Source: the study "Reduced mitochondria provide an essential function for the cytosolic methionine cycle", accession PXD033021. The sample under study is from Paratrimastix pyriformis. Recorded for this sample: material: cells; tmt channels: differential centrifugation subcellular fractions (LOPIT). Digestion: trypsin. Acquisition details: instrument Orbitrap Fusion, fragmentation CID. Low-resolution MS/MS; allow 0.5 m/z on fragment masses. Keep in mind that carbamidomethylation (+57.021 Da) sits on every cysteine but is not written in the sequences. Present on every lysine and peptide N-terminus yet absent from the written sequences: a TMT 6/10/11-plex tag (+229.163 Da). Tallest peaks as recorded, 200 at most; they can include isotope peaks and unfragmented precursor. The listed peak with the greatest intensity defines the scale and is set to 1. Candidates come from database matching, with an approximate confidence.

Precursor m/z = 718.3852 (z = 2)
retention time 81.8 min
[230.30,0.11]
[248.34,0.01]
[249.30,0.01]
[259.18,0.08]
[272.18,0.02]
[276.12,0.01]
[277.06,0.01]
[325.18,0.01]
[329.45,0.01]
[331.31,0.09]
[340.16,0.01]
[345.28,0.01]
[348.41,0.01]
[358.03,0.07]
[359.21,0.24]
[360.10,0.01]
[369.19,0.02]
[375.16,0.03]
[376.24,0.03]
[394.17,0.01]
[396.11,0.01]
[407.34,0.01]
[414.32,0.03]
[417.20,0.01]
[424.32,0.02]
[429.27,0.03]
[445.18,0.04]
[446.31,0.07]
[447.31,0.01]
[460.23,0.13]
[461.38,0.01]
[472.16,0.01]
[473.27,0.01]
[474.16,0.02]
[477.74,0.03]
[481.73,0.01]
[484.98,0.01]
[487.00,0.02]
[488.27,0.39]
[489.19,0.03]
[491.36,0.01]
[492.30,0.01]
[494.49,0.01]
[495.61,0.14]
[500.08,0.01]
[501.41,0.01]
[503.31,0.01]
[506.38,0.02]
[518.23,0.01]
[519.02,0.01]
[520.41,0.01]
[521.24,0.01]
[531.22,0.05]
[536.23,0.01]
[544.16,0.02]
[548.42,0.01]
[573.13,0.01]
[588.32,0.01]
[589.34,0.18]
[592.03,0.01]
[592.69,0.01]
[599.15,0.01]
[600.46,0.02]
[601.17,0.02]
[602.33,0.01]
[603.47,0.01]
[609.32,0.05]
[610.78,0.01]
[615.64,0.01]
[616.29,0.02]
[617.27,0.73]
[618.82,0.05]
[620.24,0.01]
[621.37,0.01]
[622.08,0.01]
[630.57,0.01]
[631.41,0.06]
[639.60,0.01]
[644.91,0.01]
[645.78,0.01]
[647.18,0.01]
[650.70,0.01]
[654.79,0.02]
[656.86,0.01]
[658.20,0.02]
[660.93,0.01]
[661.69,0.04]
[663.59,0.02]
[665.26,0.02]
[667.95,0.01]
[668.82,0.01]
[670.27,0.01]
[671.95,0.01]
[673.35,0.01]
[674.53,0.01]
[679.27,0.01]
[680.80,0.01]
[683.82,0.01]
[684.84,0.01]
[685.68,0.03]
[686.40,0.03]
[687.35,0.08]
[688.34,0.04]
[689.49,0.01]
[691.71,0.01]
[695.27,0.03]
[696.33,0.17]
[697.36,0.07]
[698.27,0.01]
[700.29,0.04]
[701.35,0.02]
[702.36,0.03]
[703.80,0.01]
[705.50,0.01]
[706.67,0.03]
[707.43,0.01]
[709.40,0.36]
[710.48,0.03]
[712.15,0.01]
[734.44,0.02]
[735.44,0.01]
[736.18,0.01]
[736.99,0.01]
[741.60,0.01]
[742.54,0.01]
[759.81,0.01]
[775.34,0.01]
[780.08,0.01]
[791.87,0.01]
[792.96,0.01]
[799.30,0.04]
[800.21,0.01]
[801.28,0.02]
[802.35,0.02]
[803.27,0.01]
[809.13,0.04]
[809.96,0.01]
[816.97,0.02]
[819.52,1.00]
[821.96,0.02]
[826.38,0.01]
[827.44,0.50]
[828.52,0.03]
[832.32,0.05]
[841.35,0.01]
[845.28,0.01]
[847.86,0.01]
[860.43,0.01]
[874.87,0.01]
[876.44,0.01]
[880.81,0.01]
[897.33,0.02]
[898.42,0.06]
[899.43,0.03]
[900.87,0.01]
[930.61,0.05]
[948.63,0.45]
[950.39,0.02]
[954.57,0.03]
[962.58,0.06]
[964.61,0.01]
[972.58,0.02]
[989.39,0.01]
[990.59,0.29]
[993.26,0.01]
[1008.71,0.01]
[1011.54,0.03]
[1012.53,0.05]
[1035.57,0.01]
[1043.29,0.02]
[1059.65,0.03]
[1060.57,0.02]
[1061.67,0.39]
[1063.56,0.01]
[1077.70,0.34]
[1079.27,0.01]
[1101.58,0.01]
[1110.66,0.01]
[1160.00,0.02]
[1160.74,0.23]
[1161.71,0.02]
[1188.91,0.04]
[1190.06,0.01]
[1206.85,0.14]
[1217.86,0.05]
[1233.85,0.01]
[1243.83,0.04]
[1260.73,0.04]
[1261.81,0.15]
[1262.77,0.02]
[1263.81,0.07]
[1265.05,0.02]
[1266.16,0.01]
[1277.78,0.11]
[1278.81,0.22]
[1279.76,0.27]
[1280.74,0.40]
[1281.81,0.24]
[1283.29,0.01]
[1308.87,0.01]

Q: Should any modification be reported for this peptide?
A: No modifications to list.

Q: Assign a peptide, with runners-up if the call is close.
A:
1. EEEPLYAVTR	0.99

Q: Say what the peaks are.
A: y3 at 375.16, y4 at 446.31, y5 at 609.32, y7 at 819.52, y8 at 948.63, y9 at 1077.70, b1 at 359.21, b2 at 488.27, b3 at 617.27, b5 at 827.44, b6 at 990.59, b7 at 1061.67, b8 at 1160.74, b9 at 1261.81, y2-17 at 259.18, y4-17 at 429.27, y8-18 at 930.61, y9-18 at 1059.65, b4-18 at 696.33, b9-18 at 1243.83, a1 at 331.31, a2 at 460.23, a3 at 589.34, a4 at 686.40, a6 at 962.58, p-18^2 at 709.40, b1 13C at 360.10, y4 13C at 447.31, b2 13C at 489.19, b4-18 13C at 697.36, b5 13C at 828.52, y9-18 13C at 1060.57, b8 13C at 1161.71, b9 13C at 1262.77

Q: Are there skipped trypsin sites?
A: No missed cleavages.